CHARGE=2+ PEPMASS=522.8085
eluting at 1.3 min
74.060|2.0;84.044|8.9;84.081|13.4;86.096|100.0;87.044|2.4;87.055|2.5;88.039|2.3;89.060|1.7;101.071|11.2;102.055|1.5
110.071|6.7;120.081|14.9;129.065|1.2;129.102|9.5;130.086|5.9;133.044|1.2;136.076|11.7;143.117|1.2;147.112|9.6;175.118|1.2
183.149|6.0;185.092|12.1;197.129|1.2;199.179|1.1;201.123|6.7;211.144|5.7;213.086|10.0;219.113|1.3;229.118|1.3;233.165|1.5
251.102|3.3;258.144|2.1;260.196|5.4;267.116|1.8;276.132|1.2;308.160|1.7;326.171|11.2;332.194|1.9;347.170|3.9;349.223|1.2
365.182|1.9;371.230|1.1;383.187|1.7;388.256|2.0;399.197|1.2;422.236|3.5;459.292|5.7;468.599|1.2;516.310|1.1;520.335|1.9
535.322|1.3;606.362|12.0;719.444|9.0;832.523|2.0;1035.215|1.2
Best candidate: DPLLFAQLK
Confidence: confident, 99%
PTMs: none | Calculated mass: 1043.6015 Da | Bonds covered: 7 of 8 | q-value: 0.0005 | Stretches of unproven order: D1-P2
Labelled peaks: 147.112 = y1+; 260.196 = y2+; 388.256 = y3+; 459.292 = y4+; 606.362 = y5+; 719.444 = y6+; 832.523 = y7+; 213.086 = b2+; 326.171 = b3+; 129.102 = y1-H2O+; 130.086 = y1-NH3+; 371.230 = y3-NH3+; 308.160 = b3-H2O+; 88.039 = a1+; 185.092 = a2+; 183.149 = int PL-CO; 211.144 = int PL; 219.113 = int FA; 332.194 = int LFA; 347.170 = int FAQ; 84.044 = imm(Q-NH3); 84.081 = imm(K-NH3); 86.096 = imm(L/I); 101.071 = imm(Q); 120.081 = imm(F)

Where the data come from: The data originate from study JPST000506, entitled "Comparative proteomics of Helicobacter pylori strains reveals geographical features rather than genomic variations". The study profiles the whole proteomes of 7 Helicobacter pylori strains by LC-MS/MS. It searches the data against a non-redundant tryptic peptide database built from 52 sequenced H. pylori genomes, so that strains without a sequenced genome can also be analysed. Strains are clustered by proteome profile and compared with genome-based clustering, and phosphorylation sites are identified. The sample: organism: Helicobacter pylori. Proteins were proteolysed with trypsin.